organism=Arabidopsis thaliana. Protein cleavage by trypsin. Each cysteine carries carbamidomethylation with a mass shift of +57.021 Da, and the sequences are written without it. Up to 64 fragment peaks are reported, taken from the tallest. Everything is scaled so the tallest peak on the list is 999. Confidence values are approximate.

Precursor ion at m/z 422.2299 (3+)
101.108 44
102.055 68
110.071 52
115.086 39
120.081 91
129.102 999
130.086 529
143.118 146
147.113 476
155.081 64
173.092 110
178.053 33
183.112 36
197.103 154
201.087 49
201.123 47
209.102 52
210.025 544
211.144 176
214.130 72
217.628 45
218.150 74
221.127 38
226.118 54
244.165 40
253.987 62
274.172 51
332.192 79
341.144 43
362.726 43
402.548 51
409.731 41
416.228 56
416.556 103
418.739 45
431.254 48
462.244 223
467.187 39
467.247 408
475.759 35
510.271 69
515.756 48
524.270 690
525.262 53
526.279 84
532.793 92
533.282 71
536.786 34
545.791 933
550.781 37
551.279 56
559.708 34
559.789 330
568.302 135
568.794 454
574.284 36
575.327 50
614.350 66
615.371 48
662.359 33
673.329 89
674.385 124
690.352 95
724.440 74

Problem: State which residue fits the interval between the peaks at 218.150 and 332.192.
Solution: The distance between the peaks is 114.042, which fits the residue mass of asparagine (N), 114.043.

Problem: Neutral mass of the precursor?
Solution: 1263.668 Da, found by subtracting 1.00728 from the m/z and multiplying the difference by 3.

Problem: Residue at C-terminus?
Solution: Residue: lysine (K).

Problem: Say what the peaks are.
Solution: 147.11: y1 +K; 218.15: y2 +A; 332.19: y3 +N; 690.35: y6 +SRD; 526.28: y9 2+ +FTI; 214.13: b2 +GR; 462.24: b4 +FT; 575.33: b5 +I; 662.36: b6 +S; 409.73: b7 2+ +R; 467.25: b8 2+ +D; 524.27: b9 2+ +N; 559.79: b10 2+ +A; 129.10: y1-H2O; 130.09: y1-NH3; 201.12: y2-NH3; 673.33: y6-NH3; 197.10: b2-NH3; 515.76: b9-NH3 2+; 550.78: b10-H2O 2+; 551.28: b10-NH3 2+; 416.23: p-H2O 3+; 416.56: p-NH3 3+; 101.11: immonium K; 120.08: immonium F

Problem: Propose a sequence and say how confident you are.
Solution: GRFTISRDNAK (confidence 0.99)

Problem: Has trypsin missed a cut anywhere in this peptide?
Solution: 2 (after R2 and R7).

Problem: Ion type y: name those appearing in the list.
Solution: y1, y2, y3, y6 and y9.

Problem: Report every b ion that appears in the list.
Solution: b2, b4, b5, b6, b7, b8, b9 and b10.